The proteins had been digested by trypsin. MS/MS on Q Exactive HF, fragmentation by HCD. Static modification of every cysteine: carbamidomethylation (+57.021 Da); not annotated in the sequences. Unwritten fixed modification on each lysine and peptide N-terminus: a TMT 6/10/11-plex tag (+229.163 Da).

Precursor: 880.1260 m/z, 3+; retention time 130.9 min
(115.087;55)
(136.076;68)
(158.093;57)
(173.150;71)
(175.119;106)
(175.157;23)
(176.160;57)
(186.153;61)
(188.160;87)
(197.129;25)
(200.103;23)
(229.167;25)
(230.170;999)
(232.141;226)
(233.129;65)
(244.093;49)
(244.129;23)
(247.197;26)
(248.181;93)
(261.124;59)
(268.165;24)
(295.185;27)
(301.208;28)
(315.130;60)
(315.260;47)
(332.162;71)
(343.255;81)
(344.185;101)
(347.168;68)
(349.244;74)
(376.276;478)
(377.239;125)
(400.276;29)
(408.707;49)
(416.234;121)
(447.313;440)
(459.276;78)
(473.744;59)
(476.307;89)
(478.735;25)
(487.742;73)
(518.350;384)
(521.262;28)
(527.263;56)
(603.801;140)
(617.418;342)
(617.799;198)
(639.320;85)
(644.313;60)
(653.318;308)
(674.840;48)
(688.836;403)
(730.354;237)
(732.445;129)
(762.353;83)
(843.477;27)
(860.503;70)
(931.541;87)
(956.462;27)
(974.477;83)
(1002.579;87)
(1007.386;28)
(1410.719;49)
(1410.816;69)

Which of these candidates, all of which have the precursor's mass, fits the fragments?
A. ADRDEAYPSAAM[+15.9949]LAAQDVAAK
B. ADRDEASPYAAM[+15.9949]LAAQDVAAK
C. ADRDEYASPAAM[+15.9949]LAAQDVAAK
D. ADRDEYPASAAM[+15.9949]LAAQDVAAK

Candidate B. Number of matched b and y ions: 16 for A, 18 for B, 16 for C and 16 for D.

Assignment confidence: confident, 99%
Peak labels: y1 (376.276) | y2 (447.313) | y3 (518.350) | y4 (617.418) | y5 (732.445) | y6 (860.503) | y7 (931.541) | y8 (1002.579) | b1 (301.208) | b2 (416.234) | b4++ (344.185) | b5++ (408.707) | b7 (974.477) | b7++ (487.742) | b9++ (617.799) | b10++ (653.318) | b11++ (688.836) | b12++ (762.353) | y6-NH3 (843.477) | b7-H2O (956.462) | b7-H2O++ (478.735) | b8-H2O++ (527.263) | b10-H2O++ (644.313) | internal AQ (200.103) | internal PY-CO (233.129) | internal QD (244.093) | internal PY (261.124) | internal AQD (315.130) | internal PYA (332.162) | imm Y (136.076) | intact tag (230.170)